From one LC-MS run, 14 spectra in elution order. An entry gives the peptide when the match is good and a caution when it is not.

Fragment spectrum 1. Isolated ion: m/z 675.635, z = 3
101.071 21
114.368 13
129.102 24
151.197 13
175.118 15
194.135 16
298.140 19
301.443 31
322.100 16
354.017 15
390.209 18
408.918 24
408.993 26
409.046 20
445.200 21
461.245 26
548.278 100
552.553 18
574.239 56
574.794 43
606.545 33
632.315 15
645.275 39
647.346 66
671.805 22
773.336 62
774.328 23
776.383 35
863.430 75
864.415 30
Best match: RC[Carbamidomethyl]QEAQN[Deamidated]GSQSEVSASQR isolated at M+2 0.75; or RC[Carbamidomethyl]QEAQNGSQ[Deamidated]SEVSASQR isolated at M+2 0.10
Measured neutral mass: 2023.883 Da (M+2 peak)
Peak assignments, assuming the first:
Q immonium	101.071
y1	175.118
y3	390.209
b3	445.200
y4	461.245
y5	548.278
b4	574.239
b5	645.275
y6	647.346
b6	773.336
y7	776.383
y8	863.430

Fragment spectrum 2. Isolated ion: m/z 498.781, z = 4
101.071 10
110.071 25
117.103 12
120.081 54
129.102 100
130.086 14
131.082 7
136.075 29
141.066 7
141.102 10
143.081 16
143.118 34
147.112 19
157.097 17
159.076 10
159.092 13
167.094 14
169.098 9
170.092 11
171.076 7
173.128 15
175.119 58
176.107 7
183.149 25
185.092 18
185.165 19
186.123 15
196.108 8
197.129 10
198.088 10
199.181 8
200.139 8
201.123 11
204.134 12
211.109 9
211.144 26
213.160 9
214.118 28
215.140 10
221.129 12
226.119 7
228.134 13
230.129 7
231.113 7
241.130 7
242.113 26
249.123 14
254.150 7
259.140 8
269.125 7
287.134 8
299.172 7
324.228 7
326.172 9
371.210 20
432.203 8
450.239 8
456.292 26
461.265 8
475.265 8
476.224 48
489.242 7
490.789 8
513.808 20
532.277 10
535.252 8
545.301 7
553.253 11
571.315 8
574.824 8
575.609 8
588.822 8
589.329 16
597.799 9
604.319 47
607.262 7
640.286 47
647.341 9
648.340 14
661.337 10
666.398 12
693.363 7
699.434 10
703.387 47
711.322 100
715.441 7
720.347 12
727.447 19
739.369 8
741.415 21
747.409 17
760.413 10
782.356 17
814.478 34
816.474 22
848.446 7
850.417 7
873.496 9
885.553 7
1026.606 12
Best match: VQHSTLK[Carbamidomethyl]DPLIVKWDR 0.25; or VQH[Carbamidomethyl]STLKDPLIVKWDR 0.20; or VQHSTLKD[Carbamidomethyl]PLIVKWDR 0.15; or [Carbamidomethyl]-VQHSTLKDPLIVKWDR 0.05
The site of the modification is ambiguous.
Measured neutral mass: 1991.095 Da
Peak assignments, assuming the first:
Q immonium	101.071
H immonium	110.071
W immonium	159.092
y1	175.119
a2	200.139
b2-NH3	211.109
b2	228.134
int(PLI)	324.228
int(DPL)	326.172
y3	476.224
y8++	513.808
b9++	532.277
y9++	571.315
b10++	588.822
y4	604.319
b6-H2O	648.340
y5	703.387
y6	816.474
y8	1026.606

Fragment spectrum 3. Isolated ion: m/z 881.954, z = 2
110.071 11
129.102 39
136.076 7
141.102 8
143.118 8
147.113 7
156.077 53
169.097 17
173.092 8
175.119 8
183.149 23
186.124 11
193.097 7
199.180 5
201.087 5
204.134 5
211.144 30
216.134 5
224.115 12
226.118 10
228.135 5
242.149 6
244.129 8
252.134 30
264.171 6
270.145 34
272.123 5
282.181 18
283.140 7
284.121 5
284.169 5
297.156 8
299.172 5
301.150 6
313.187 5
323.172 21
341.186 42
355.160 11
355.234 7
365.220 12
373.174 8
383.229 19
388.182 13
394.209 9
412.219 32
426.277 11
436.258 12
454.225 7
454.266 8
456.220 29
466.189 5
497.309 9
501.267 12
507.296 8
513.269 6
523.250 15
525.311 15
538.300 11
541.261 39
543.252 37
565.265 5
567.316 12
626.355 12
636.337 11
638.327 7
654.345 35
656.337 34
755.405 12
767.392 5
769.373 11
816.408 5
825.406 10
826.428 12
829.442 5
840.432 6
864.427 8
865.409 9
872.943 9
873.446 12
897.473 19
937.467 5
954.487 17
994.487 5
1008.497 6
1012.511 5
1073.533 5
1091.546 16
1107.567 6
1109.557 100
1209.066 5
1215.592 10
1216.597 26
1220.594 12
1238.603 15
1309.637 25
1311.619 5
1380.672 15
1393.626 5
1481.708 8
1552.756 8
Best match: LPATAAEPDAAVLSN[Deamidated]GKH 0.99
Monoisotopic mass: 1761.8897 Da; Bond coverage: 16 of 17; Measured neutral mass: 1761.893 Da
Peak assignments:
H immonium	110.071
int(PA-CO)	141.102
y1	156.077
int(PA)	169.097
int(AT)	173.092
a2	183.149
int(GK)	186.124
int(AE)	201.087
b2	211.144
int(ATA-H2O)	226.118
int(AAV)	242.149
int(ATA)	244.129
int(PAT-H2O)	252.134
b3-H2O	264.171
int(PAT)	270.145
int(AAE)	272.123
b3	282.181
int(PDA)	284.121
y2	284.169
int(N[Deamidated]GK)	301.150
int(PDAA)	355.160
a4	355.234
b4-H2O	365.220
int(TAAE)	373.174
b4	383.229
int(SN[Deamidated]GK)	388.182
int(PATAA)	412.219
b5-H2O	436.258
b5	454.266
y4	456.220
b6-H2O	507.296
int(PATAAE)	541.261
y5	543.252
int(PDAAVL)	567.316
a7	626.355
b7-H2O	636.337
y6-H2O	638.327
b7	654.345
y6	656.337
y7	755.405
y17-H2O++	816.408
y17++	825.406
precursor-H2O++	872.943
precursor-NH3++	873.446
y9	897.473
b10	937.467
y10-H2O	994.487
b11	1008.497
y10	1012.511
y11-H2O	1091.546
b12	1107.567
y11	1109.557
y12-H2O	1220.594
y12	1238.603
y13	1309.637
y14	1380.672
y15	1481.708
y16	1552.756

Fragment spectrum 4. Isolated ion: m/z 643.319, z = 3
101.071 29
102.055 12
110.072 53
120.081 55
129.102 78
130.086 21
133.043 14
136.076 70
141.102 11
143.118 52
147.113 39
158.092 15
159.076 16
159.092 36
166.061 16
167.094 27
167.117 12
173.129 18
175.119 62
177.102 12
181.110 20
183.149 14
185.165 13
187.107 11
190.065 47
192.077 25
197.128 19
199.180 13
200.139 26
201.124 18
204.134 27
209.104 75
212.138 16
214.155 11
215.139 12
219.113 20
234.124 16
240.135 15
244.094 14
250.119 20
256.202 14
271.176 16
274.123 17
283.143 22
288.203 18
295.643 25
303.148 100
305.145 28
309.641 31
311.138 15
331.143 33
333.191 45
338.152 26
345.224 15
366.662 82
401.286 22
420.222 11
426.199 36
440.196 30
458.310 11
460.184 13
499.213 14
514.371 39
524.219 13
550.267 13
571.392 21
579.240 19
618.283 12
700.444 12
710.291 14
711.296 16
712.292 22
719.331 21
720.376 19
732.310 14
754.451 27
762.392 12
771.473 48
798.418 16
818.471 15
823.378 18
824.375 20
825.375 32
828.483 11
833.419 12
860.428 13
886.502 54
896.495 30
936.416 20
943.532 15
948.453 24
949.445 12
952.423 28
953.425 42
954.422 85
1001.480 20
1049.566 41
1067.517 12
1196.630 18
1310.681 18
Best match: AHNTH[Carbamidomethyl]NFYDQELILR 0.70
Measured neutral mass: 1926.935 Da
Peak assignments:
Q immonium	101.071
E immonium	102.055
H immonium	110.072
F immonium	120.081
Y immonium	136.076
y1-NH3	158.092
y1	175.119
a2	181.110
b2	209.104
y2-NH3	271.176
y2	288.203
b5++	309.641
b6++	366.662
y3	401.286
b7++	440.196
y4	514.371
int(NTH[Carbamidomethyl]N)	524.219
b9++	579.240
b6	732.310
y6-NH3	754.451
y6	771.473
y13++	860.428
y7	886.502
y8	1049.566
y9	1196.630
y10	1310.681

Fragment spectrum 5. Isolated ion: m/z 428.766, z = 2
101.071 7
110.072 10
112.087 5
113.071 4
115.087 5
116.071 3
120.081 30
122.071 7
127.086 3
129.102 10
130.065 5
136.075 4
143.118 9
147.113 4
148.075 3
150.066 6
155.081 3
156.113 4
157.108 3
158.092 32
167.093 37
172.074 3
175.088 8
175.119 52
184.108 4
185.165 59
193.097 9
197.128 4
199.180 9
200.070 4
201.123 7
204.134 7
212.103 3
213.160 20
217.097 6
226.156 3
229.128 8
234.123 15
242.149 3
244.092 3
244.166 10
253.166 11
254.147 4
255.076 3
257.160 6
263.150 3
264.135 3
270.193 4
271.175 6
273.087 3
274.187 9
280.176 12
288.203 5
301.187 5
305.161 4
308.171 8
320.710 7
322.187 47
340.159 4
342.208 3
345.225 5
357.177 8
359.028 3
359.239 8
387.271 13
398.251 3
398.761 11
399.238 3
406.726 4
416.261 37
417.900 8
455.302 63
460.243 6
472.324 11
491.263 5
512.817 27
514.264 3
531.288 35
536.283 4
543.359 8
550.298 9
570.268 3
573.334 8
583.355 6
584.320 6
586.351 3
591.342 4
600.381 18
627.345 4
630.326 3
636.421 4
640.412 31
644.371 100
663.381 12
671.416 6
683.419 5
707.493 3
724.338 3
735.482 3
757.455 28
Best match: VLLDQLR 0.90
Monoisotopic mass: 855.5178 Da; Bond coverage: 6 of 6; Measured neutral mass: 855.517 Da
Peak assignments:
Q immonium	101.071
R-NH3 immonium	112.087
y1-H2O	157.108
y1-NH3	158.092
y1	175.119
a2	185.165
b2	213.160
y2-H2O	270.193
y2-NH3	271.175
y2	288.203
int(LDQ)	357.177
y3-H2O	398.251
y3-NH3	399.238
y3	416.261
y4-NH3	514.264
y4	531.288
y5-NH3	627.345
y5	644.371
y6	757.455

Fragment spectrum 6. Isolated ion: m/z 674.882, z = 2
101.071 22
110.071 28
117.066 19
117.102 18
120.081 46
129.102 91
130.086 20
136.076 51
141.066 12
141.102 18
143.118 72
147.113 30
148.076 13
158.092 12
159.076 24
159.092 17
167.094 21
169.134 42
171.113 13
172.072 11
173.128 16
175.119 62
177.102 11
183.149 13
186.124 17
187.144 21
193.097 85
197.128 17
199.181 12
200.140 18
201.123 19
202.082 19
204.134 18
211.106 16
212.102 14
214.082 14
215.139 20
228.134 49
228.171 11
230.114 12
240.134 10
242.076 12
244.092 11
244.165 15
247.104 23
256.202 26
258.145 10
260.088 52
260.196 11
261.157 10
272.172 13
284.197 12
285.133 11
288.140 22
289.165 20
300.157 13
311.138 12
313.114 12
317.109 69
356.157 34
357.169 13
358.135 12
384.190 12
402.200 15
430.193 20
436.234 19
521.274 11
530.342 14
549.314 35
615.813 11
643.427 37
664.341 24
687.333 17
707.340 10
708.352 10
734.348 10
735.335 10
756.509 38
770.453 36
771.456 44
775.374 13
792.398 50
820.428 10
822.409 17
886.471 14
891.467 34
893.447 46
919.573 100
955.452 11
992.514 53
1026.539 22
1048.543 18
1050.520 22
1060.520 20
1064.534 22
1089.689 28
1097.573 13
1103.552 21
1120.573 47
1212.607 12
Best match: [Carbamidomethyl]-SDGIYIINLKR 0.40; or SD[Carbamidomethyl]GIYIINLKR 0.30
The site of the modification is ambiguous.
Measured neutral mass: 1347.749 Da
Peak assignments, assuming the first:
a1	117.066
Y immonium	136.076
y1-NH3	158.092
y1	175.119
b2-H2O	242.076
b2	260.088
b3	317.109
a4	402.200
b4	430.193
y4	530.342
y5	643.427
y6	756.509
y7	919.573

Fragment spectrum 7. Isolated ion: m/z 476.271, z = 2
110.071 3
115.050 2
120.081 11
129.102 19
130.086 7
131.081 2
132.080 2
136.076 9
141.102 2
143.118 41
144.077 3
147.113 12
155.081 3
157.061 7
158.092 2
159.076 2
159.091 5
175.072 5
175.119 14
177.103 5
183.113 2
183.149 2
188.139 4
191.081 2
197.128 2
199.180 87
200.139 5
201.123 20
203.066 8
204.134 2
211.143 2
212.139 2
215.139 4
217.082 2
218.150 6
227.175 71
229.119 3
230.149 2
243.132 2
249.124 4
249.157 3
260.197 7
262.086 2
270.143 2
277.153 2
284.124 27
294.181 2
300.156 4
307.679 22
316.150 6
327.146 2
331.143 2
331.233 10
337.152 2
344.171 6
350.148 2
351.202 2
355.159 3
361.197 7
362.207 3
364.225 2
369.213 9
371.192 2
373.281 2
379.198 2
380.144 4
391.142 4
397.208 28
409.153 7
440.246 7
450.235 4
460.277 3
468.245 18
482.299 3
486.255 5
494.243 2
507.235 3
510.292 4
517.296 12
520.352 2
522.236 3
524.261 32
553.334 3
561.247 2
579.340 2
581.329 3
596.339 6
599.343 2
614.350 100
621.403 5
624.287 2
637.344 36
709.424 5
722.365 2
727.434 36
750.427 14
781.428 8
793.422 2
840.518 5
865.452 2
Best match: [Carbamidomethyl]-LC[Carbamidomethyl]TFILK 0.40
Measured neutral mass: 950.527 Da
Peak assignments:
F immonium	120.081
y1-H2O	129.102
y1-NH3	130.086
a1	143.118
y1	147.113
y2	260.197
b2	331.143
y3	373.281
y4	520.352
b4-H2O	561.247
y5	621.403
y6	781.428

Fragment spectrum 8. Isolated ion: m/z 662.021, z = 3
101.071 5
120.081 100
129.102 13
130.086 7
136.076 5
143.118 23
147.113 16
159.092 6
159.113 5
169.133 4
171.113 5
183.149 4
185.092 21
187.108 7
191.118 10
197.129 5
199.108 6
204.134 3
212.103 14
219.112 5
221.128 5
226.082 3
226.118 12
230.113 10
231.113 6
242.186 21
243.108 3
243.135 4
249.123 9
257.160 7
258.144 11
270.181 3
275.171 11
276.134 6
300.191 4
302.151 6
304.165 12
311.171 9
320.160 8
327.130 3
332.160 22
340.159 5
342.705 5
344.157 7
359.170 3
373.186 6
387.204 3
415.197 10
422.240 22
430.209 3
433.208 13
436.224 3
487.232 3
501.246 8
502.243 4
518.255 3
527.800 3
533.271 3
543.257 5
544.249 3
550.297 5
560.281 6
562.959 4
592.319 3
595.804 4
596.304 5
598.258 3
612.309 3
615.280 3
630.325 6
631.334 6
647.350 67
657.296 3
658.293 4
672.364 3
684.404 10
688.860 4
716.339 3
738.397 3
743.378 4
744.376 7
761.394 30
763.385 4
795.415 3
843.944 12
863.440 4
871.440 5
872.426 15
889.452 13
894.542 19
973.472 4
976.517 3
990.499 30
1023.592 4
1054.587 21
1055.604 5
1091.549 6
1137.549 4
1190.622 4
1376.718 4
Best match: VPTPNVSVVDLTC[Carbamidomethyl]RLE[Carbamidomethyl]K 0.25
Measured neutral mass: 1983.041 Da
Peak assignments:
y1-H2O	129.102
y1-NH3	130.086
y1	147.113
a2	169.133
b2	197.129
a3	270.181
y5-NH3++	373.186
y9++	595.804
y9++ 13C	596.304
y11++	688.860
y12++	738.397
y5-H2O	744.376
b14-NH3++	761.394
y13++	795.415
y14++	843.944
y6	863.440
y7	976.517
y8	1091.549
y9	1190.622
y11	1376.718

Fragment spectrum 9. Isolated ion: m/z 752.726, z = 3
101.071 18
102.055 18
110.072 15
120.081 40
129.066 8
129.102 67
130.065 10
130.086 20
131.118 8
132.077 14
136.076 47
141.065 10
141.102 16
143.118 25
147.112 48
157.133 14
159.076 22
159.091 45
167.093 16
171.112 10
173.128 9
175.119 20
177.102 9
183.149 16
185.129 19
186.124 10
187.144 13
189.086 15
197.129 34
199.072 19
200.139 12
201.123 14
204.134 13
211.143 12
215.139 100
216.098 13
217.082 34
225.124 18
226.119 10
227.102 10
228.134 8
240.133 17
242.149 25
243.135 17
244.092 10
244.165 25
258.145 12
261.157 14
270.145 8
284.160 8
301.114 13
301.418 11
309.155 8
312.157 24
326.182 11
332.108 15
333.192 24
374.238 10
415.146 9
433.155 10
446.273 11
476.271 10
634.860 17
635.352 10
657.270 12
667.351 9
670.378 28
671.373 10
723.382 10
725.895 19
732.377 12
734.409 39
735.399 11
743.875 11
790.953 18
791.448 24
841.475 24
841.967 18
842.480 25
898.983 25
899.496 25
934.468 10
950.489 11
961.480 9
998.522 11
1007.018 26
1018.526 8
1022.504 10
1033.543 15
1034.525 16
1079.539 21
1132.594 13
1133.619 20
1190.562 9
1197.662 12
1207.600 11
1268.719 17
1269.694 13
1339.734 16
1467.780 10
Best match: ELSEDTIQAAAQRPLGELWK isolated at M+1 0.99
Monoisotopic mass: 2254.1594 Da; Bond coverage: 12 of 19; Measured neutral mass: 2255.156 Da (M+1 peak)
Peak assignments:
Q immonium	101.071
a1	102.055
y1-H2O	129.102
y1-NH3	130.086
y1	147.112
W immonium	159.091
a2	215.139
b2-H2O	225.124
b2	243.135
b3-H2O	312.157
int(SED)	332.108
y2	333.192
int(SEDT)	433.155
y3	446.273
y11++	634.860
b6-H2O	657.270
y12++	670.378
y13-NH3++	725.895
y13++	734.409
y14++	790.953
y14++ 13C	791.448
y15++	841.475
y7	842.480
y16++	898.983
y18-NH3++	998.522
y18++	1007.018
y10	1197.662
y11	1268.719
y12	1339.734
y13	1467.780

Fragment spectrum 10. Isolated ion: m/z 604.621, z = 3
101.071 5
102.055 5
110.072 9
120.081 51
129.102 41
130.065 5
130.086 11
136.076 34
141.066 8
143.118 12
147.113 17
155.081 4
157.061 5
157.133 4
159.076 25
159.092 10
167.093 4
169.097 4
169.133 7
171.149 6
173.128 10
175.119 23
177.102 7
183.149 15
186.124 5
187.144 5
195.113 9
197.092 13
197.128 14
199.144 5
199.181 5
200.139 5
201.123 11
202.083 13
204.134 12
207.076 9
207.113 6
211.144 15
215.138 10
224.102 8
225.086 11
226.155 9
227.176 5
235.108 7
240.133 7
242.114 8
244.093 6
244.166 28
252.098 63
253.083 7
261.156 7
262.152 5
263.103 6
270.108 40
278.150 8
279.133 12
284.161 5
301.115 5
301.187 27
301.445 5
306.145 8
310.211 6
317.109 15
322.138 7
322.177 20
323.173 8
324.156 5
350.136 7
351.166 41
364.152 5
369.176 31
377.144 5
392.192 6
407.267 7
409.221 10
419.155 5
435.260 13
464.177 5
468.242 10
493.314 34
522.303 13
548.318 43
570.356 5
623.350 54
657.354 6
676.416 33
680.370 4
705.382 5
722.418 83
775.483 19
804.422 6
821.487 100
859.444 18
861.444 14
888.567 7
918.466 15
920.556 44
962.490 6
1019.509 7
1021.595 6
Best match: SNDFSEITGGFD[Carbamidomethyl]QLPK 0.35
Measured neutral mass: 1810.841 Da
Peak assignments:
Q immonium	101.071
E immonium	102.055
F immonium	120.081
y1-H2O	129.102
y1-NH3	130.086
y1	147.113
b2	202.083
y2-H2O	226.155
y2	244.166
b3	317.109
b4	464.177
y5	657.354
y6	804.422
y7	861.444
y8	918.466
y9	1019.509

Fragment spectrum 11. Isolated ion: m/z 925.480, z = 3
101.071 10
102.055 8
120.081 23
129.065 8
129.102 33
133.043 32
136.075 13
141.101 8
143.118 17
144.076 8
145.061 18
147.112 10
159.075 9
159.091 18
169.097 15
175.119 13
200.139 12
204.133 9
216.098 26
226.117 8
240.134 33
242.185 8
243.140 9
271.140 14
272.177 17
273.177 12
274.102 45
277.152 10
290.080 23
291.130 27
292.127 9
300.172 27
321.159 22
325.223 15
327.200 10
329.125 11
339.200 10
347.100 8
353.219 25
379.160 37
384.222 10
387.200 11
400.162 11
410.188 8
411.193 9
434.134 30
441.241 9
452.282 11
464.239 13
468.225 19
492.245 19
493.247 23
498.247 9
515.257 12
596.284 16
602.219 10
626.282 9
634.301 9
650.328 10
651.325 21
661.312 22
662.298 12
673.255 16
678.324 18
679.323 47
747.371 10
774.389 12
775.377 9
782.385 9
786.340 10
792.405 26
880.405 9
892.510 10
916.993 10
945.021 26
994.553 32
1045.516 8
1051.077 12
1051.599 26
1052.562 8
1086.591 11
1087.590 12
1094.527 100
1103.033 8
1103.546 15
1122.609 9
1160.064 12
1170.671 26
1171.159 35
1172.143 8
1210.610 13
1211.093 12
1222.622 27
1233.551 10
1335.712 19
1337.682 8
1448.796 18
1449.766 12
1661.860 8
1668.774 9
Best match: SGEC[Carbamidomethyl]PAAIVGGINVLLKPNTS[Formyl]VQFM[Oxidation]K 0.20; or SGEC[Carbamidomethyl]PAAIVGGINVLLKPNT[Formyl]SVQFM[Oxidation]K 0.20
The site of the modification is ambiguous.
Measured neutral mass: 2773.418 Da
Peak assignments, assuming the first:
Q immonium	101.071
E immonium	102.055
F immonium	120.081
y1-H2O	129.102
C(cam) immonium	133.043
b2	145.061
y1	147.112
int(PAA)	240.134
b3	274.102
int(INV)	327.200
int(C[Carbamidomethyl]PA)	329.125
int(GEC[Carbamidomethyl])	347.100
int(PAAI)	353.219
int(GINV)	384.222
int(C[Carbamidomethyl]PAA)	400.162
b4	434.134
int(KPNT)	441.241
int(PAAIV)	452.282
b6	602.219
y5-NH3	651.325
b7	673.255
b8	786.340
y16++	916.993
b21-NH3++	1045.516
y19++	1051.599
b12-H2O	1094.527
y21++	1122.609
y22++	1171.159
y12	1449.766

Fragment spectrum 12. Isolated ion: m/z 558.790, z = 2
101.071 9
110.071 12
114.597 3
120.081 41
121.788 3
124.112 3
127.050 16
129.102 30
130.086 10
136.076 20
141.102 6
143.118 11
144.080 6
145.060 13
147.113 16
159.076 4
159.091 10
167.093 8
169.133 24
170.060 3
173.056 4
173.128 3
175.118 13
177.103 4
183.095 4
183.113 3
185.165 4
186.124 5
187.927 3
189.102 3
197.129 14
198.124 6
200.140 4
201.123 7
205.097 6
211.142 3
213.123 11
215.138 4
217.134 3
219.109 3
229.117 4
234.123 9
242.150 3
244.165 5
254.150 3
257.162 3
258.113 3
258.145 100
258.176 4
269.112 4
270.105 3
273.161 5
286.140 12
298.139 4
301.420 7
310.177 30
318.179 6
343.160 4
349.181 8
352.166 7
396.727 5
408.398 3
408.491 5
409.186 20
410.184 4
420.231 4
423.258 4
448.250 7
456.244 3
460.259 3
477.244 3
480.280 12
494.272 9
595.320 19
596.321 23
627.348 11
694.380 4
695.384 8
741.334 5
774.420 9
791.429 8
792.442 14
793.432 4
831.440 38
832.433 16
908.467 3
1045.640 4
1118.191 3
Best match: [Carbamidomethyl]-DLGFFGIYK 0.50; or D[Carbamidomethyl]LGFFGIYK 0.35
The site of the modification is ambiguous.
Measured neutral mass: 1115.565 Da
Peak assignments, assuming the first:
F immonium	120.081
y1-H2O	129.102
y1-NH3	130.086
Y immonium	136.076
a1	145.060
y1	147.113
b1	173.056
a2	258.145
b2	286.140
y2	310.177
int(LGF)	318.179
b3	343.160
int(GFF)	352.166
int(GFFG)	409.186
y3	423.258
y4	480.280
y5	627.348
y6	774.420
y7	831.440

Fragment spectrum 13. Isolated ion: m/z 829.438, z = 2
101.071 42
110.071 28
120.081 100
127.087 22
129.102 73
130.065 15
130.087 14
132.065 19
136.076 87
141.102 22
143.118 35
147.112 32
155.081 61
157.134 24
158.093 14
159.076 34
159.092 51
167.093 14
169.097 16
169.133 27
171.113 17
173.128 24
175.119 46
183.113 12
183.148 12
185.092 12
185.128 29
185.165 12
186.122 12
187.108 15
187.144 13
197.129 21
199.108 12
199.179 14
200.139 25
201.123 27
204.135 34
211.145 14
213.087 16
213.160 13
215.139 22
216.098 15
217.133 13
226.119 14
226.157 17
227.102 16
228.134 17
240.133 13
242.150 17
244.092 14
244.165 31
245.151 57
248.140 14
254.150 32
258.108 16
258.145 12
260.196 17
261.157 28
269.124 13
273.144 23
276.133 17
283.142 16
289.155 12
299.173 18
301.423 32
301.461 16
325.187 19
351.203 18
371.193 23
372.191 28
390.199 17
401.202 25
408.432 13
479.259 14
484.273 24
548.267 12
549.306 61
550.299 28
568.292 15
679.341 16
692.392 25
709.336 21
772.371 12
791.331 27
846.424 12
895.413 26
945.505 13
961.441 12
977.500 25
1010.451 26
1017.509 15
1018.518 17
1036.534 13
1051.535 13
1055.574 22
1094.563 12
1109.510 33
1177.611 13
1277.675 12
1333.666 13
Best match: none found
Measured neutral mass: 1656.861 Da

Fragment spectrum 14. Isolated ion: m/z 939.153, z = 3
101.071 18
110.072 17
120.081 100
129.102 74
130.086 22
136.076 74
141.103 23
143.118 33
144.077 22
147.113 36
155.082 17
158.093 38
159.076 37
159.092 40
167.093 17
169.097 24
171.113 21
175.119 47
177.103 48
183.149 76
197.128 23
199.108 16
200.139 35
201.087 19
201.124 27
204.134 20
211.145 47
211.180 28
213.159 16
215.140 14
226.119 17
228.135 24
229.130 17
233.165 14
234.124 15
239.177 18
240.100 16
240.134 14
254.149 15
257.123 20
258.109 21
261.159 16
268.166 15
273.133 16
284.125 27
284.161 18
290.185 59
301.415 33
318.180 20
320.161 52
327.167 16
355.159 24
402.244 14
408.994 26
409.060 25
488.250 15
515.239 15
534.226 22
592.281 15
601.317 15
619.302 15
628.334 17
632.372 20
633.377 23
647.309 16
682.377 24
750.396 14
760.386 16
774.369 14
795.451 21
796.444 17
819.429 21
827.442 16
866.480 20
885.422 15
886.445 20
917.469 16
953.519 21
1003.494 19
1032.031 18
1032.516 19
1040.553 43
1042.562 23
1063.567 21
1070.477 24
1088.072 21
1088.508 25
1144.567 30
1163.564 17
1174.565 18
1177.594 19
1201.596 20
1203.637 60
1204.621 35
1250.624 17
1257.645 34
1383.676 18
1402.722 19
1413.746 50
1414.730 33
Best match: GPEAPSSFDLSLVTPIYSSALSSFLTK isolated at M+1 0.90
Monoisotopic mass: 2813.4375 Da; Bond coverage: 12 of 26; Measured neutral mass: 2814.437 Da (M+1 peak)
Peak assignments:
F immonium	120.081
y1-H2O	129.102
y1-NH3	130.086
Y immonium	136.076
y1	147.113
b2	155.082
b3	284.125
a4	327.167
b4	355.159
y6	682.377
y7	795.451
y9	953.519
y10	1040.553
b11-H2O	1070.477
b11	1088.508
b12	1201.596
y11	1203.637
y24-NH3++	1257.645
b14-H2O	1383.676
y13	1413.746

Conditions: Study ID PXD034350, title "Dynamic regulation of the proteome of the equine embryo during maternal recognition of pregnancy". The sample was prepared from Equus caballus. The study examines how the proteome and transcriptome of the equine embryo change during maternal recognition of pregnancy. Embryos were collected by uterine flushing from mares on days 10 to 13 after ovulation, and proteins were compared mainly between small (≤5 mm) and large (≥7 mm) embryos. Recorded for this sample: material: embryo (conceptus). The proteins were cleaved with trypsin. Instrument: Q Exactive HF; fragmentation: HCD.